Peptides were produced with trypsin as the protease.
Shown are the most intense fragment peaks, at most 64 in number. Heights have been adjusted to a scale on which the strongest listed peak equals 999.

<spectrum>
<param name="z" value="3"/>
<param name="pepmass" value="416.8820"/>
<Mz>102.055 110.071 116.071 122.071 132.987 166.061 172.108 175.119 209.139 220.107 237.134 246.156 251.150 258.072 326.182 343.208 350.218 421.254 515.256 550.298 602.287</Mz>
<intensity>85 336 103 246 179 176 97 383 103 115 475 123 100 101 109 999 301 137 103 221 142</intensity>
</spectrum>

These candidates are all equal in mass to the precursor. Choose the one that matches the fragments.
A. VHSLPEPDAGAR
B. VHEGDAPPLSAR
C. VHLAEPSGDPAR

Option C.

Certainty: very high
Matched peaks: 175.119 y_1, 246.156 y_2, 343.208 y_3, 172.108 y_3^2, 515.256 y_5, 602.287 y_6, 237.134 b_2, 350.218 b_3, 421.254 b_4, 550.298 b_5, 326.182 y_3-NH3, 209.139 a_2, 251.150 int(HL), 102.055 imm(E), 110.071 imm(H)